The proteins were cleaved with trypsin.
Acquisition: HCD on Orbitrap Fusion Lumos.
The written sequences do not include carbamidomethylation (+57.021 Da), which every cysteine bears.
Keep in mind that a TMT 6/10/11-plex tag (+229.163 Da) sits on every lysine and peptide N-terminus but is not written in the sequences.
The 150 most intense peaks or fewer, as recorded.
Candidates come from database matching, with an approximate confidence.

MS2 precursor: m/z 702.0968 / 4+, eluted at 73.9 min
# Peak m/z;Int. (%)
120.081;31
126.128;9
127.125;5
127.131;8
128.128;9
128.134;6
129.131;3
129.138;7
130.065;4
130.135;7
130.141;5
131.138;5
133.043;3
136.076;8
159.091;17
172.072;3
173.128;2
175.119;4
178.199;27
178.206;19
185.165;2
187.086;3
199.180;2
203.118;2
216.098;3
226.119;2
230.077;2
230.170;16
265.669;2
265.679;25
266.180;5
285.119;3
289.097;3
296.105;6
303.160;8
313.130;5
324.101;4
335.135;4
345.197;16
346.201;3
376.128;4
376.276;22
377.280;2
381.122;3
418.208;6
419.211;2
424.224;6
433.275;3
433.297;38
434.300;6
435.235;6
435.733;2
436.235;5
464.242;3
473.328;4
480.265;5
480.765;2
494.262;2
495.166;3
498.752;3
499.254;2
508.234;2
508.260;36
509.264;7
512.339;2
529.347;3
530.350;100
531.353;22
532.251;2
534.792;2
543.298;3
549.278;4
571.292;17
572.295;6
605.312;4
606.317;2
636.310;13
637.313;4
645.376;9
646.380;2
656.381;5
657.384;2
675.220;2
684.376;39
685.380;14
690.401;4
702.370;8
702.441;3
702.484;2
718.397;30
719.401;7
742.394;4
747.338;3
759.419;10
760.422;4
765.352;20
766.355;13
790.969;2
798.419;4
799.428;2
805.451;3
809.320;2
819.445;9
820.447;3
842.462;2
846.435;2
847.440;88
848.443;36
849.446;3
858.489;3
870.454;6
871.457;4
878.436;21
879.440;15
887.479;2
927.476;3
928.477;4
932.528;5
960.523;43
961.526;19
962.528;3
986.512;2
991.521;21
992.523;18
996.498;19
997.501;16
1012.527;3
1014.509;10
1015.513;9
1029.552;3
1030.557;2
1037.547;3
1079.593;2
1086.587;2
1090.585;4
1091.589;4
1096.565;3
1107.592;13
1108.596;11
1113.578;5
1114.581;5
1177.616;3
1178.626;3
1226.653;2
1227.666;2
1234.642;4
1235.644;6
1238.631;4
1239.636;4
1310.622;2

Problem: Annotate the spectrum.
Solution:
- immonium F, 120.08
- tag reporter, 126.13
- tag reporter, 127.13
- tag reporter, 127.13
- tag reporter, 128.13
- tag reporter, 128.13
- tag reporter, 129.13
- tag reporter, 129.14
- tag reporter, 130.14
- tag reporter, 130.14
- tag reporter, 131.14
- immonium C(cam), 133.04
- immonium Y, 136.08
- internal-GN, 172.07
- internal-SQ, 216.10
- internal-ND, 230.08
- cleaved tag, 230.17
- y3 2+, 265.68
- y3 2+ 13C, 266.18
- internal-QC, 289.10
- internal-CY-CO, 296.11
- internal-CY, 324.10
- internal-YGN, 335.14
- b1, 345.20
- b1 13C, 346.20
- internal-SQC, 376.13
- y1, 376.28
- y1 13C, 377.28
- internal-CYG, 381.12
- y2, 433.30
- y2 13C, 434.30
- a2, 480.27
- internal-CYGN, 495.17
- b2, 508.26
- b2 13C, 509.26
- y3-H2O, 512.34
- y3, 530.35
- y3 13C, 531.35
- b3, 605.31
- b3 13C, 606.32
- y4, 645.38
- y4 13C, 646.38
- a4, 690.40
- b4, 718.40
- b4 13C, 719.40
- y5-NH3, 742.39
- y5, 759.42
- y5 13C, 760.42
- a5, 819.45
- a5 13C, 820.45
- b5, 847.44
- b5 13C, 848.44
- b5 13C2, 849.45
- y6, 858.49
- a6, 932.53
- b6, 960.52
- b6 13C, 961.53
- b6 13C2, 962.53
- y8-NH3, 1012.53
- y8, 1029.55
- y8 13C, 1030.56
- a7, 1079.59
- b7, 1107.59
- b7 13C, 1108.60
- b8, 1238.63
- b8 13C, 1239.64

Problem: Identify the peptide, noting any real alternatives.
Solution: DYPLELFMSQCYGNVNDPGK
Match probability: 99%
Likely also present: DPELWGSVLLESNPYR, charge 3, m/z 702.04; its peaks: y1 175.12, y3 435.24, y4 549.28, b3 571.29, y5 636.31, b4 684.38, y6 765.35, b5 870.45, y7 878.44, b6 927.48, y8 991.52, b7 1014.51, y9 1090.59, b8 1113.58, y10 1177.62, b9 1226.65, y11 1234.64